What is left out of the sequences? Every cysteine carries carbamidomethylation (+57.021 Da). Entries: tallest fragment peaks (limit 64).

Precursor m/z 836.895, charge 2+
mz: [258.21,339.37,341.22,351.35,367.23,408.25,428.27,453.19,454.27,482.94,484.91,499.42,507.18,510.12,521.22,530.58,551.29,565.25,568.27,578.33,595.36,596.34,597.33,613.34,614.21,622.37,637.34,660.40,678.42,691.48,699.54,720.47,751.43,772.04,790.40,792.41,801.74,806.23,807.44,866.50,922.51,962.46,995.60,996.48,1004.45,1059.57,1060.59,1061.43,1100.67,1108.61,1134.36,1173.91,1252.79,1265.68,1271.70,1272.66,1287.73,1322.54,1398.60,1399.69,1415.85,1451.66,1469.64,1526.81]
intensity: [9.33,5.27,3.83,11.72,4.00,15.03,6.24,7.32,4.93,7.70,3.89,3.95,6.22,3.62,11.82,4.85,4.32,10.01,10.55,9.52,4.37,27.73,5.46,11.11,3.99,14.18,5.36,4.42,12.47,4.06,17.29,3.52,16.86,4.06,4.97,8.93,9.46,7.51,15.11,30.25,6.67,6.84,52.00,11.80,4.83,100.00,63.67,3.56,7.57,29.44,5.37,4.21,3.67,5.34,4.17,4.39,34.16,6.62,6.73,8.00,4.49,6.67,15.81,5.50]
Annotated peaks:
y3	351.35
y4	408.25
y5	521.22
y6	622.37
y7	751.43
y8	866.50
y9	995.60
y10	1108.61
y11	1271.70
y12	1399.69
y13^2	801.74
b4	565.25
b5	678.42
b6	807.44
b7	922.51
b10	1265.68
b11	1322.54
b12	1469.64
b13	1526.81
y7-H2O^2	367.23
y13-H2O^2	792.41
b5-H2O	660.40
b6-NH3	790.40
b12-H2O	1451.66
y9 isotope	996.48
Suggested sequence: AW(+15.99)QYLEDETLGFGK, probability 50% / anything else, probability 50%
Observed mass: 1671.775 Da

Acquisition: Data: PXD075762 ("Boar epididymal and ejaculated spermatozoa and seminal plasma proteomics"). Sample source (organism): Sus scrofa domesticus. Experimental condition: strain: Pietrain; material: epididymal spermatozoa; health: mature fertile; fraction: gel band 17; extract: SDS extraction, SDS-PAGE in-gel tryptic digest. The enzyme used for digestion was trypsin. Acquired on LTQ Orbitrap Velos with CID. The fragment scans are low resolution (about ±0.5 m/z).